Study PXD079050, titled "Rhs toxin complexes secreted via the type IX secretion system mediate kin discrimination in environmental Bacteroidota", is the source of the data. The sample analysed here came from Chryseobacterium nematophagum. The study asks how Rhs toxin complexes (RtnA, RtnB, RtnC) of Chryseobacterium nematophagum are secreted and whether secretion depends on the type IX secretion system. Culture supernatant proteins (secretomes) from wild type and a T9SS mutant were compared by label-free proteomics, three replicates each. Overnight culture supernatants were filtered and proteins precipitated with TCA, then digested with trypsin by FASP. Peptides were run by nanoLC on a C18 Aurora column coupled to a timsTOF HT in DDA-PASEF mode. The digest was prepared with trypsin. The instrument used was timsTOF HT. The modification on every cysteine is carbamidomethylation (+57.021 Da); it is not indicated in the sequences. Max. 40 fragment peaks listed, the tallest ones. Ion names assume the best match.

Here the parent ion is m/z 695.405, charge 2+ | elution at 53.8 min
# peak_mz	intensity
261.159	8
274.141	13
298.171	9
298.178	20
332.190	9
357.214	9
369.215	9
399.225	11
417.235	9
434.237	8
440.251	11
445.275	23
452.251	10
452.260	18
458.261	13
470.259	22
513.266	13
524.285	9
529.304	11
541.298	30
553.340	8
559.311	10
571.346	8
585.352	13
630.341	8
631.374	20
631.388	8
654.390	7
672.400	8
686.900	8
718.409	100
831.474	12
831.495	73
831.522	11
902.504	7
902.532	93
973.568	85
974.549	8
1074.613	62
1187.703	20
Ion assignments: 261.159 -> y2 +NK, 332.190 -> y3 +A, 445.275 -> y4 +L, 631.374 -> y6 +SV, 718.409 -> y7 +S, 831.495 -> y8 +I, 902.532 -> y9 +A, 973.568 -> y10 +A, 1074.613 -> y11 +T, 1187.703 -> y12 +L, 417.235 -> b4, 559.311 -> b6 +AA, 672.400 -> b7 +I, 529.304 -> y11-NH3++, 585.352 -> y12-H2O++, 298.178 -> b3-H2O, 399.225 -> b4-H2O, 470.259 -> b5-H2O, 541.298 -> b6-H2O, 654.390 -> b7-H2O, 686.900 -> prec-NH3++, 274.141 -> int SSV, 357.214 -> int LTAA
Proposed sequence: TTLTAAISSVLANK
How sure: 99%
Elemental formula: C60H108N16O21
Monoisotopic mass: 1388.7875 Da
Intensity explained: 80%
Cleavages seen: 10 of 13
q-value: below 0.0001
Organism: Chryseobacterium nematophagum
Precursor neutral mass: 1388.795 Da
Order not shown by the fragments: S9-V10, N13-K14